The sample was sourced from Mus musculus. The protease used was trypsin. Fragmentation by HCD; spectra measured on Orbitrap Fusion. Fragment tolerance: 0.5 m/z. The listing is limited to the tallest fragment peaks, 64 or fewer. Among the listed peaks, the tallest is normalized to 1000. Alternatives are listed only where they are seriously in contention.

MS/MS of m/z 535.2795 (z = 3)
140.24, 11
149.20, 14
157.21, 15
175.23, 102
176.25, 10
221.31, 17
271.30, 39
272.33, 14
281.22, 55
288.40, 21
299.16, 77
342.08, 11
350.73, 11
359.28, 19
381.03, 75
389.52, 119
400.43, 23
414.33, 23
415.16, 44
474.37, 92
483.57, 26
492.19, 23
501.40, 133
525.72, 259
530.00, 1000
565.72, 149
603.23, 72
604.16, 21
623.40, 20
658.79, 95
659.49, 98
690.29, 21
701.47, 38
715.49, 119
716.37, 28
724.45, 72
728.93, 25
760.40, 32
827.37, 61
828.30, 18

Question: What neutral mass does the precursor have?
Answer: Mass (neutral) 1602.817 Da, computed as (m/z − 1.00728) × 3.

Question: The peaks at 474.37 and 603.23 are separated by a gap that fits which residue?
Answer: Gap 128.86: glutamate (E), residue mass 129.04.

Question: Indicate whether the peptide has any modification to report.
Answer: No, nothing to report.

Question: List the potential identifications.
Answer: MRADESHPHRVLR 0.99

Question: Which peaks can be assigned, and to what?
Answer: 175.23 -> y1 | 359.28 -> b3 | 389.52 -> y6^2 | 414.33 -> b7^2 | 474.37 -> b4 | 501.40 -> y8^2 | 565.72 -> y9^2 | 603.23 -> b5 | 604.16 -> b5 iso1 | 623.40 -> y10^2 | 658.79 -> b11^2 or y11^2 | 690.29 -> b6 | 715.49 -> b12^2 | 827.37 -> b7 | 828.30 -> b7 iso1

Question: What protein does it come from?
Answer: Myotubularin-related protein 5 (Sbf1, Q6ZPE2), residues 453 to 465.